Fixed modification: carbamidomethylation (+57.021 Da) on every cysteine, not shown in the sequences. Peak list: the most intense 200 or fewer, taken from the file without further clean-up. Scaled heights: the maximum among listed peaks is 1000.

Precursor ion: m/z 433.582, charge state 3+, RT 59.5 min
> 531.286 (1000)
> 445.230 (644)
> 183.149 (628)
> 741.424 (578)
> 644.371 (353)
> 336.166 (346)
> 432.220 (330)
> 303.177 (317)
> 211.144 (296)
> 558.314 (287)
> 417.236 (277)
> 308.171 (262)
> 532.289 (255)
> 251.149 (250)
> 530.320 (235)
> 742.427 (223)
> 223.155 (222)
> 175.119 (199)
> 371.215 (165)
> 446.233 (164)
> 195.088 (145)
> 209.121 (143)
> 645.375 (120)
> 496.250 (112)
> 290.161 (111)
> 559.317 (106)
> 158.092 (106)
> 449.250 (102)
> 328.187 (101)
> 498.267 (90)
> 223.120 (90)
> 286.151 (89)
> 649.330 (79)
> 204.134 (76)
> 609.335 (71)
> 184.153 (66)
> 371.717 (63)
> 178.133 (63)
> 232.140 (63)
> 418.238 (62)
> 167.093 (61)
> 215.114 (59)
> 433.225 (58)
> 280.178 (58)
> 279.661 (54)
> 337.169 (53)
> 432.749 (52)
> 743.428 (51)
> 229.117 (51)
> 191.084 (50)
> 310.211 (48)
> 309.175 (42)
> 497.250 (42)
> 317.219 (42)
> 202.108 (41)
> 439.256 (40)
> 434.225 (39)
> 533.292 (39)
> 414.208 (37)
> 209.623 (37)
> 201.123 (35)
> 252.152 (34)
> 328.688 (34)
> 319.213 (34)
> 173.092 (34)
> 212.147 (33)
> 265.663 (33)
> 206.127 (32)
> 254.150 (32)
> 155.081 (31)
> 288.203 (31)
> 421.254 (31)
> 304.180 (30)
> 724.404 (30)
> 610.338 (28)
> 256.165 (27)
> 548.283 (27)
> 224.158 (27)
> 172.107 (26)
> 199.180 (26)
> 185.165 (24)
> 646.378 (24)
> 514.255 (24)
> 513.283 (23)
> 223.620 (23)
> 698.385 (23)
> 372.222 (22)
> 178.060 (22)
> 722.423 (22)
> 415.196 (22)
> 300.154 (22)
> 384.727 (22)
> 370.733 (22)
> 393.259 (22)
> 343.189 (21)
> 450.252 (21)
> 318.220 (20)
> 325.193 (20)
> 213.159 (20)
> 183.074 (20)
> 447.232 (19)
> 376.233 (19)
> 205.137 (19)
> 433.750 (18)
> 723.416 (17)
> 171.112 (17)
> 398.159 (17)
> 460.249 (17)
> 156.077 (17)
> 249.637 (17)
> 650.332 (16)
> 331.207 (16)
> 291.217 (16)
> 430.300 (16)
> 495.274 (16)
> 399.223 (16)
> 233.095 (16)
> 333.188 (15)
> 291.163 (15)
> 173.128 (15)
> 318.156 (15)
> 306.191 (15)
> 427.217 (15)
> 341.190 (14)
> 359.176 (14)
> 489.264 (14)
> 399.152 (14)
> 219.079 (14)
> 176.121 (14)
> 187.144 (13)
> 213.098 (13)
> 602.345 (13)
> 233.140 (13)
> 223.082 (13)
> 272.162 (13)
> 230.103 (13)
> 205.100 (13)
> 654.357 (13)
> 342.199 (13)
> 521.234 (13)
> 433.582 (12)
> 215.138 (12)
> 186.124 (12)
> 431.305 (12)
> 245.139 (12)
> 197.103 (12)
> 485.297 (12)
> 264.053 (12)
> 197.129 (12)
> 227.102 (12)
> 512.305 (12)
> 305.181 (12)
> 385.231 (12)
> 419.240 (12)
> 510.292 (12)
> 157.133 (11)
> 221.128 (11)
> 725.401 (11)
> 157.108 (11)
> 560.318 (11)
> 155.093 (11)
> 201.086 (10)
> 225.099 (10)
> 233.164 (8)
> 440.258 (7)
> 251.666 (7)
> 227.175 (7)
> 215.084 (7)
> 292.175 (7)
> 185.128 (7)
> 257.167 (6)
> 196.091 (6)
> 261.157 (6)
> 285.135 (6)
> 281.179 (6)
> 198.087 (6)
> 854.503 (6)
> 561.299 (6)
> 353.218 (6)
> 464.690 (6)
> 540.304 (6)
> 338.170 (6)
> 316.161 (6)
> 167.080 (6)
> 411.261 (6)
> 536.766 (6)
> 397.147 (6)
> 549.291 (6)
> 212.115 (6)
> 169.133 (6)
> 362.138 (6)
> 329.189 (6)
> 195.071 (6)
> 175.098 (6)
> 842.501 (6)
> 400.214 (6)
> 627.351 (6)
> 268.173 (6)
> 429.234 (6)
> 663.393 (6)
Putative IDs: {"HIGHIPIVEAGR": "confident, 99%"}
Chemical formula: C58H95N19O15
Monoisotopic mass: 1297.7255 Da
Share of listed intensity explained: 73%
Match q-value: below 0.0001
Taxon: Ruegeria pomeroyi
Neutral mass: 1297.724 Da
Residues whose order the peaks leave open: H1-I2, V8-E9
Peak assignments: 175.119 (y1); 232.140 (y2); 303.177 (y3); 531.286 (y5); 644.371 (y6); 741.424 (y7); 371.215 (y7++); 854.503 (y8); 251.149 (b2); 308.171 (b3); 445.230 (b4); 223.120 (b4++); 558.314 (b5); 279.661 (b5++); 328.187 (b6++); 384.727 (b7++); 157.108 (y1-H2O); 158.092 (y1-NH3); 215.114 (y2-NH3); 286.151 (y3-NH3); 414.208 (y4-H2O); 415.196 (y4-NH3); 627.351 (y6-NH3); 723.416 (y7-H2O); 724.404 (y7-NH3); 233.140 (b2-H2O); 290.161 (b3-H2O); 427.217 (b4-H2O); 540.304 (b5-H2O); 223.155 (a2); 280.178 (a3); 417.236 (a4); 530.320 (a5); 433.582 (parent+++); 167.093 (int. GH-CO); 171.112 (int. IG); 173.092 (int. EA-CO); 183.074 (int. EA-H2O); 183.149 (int. IP-CO); 185.165 (int. IV-CO); 195.088 (int. GH); 201.086 (int. EA); 201.123 (int. VE-CO); 211.144 (int. IP); 213.159 (int. IV); 229.117 (int. VE); 300.154 (int. VEA); 310.211 (int. PIV); 342.199 (int. IVE); 421.254 (int. IGHI); 439.256 (int. PIVE); 510.292 (int. PIVEA); 176.121 (y1 M+1); 184.153 (int. IP-CO M+1); 196.091 (int. GH M+1); 212.147 (int. IP M+1); 223.620 (b4++ M+1); 224.158 (a2 M+1); 252.152 (b2 M+1); 281.179 (a3 M+1); 291.163 (b3-H2O M+1); 304.180 (y3 M+1); 305.181 (y3 M+2); 309.175 (b3 M+1); 328.688 (b6++ M+1); 329.189 (b6++ M+2); 371.717 (y7++ M+1); 372.222 (y7++ M+2); 385.231 (b7++ M+1); 418.238 (a4 M+1); 419.240 (a4 M+2); 440.258 (int. PIVE M+1); 446.233 (b4 M+1); 447.232 (b4 M+2); 532.289 (y5 M+1); 533.292 (y5 M+2); 559.317 (b5 M+1); 560.318 (b5 M+2); 645.375 (y6 M+1); 646.378 (y6 M+2); 725.401 (y7-NH3 M+1); 742.427 (y7 M+1); 743.428 (y7 M+2)

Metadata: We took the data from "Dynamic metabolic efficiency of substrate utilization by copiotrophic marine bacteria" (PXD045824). The study covers Alteromonas macleodii and Ruegeria pomeroyi DSS-3. Recorded for this sample: strain: DSS-3; material: cells; medium: acetate. enzyme=trypsin. The spectra were recorded on Orbitrap Fusion.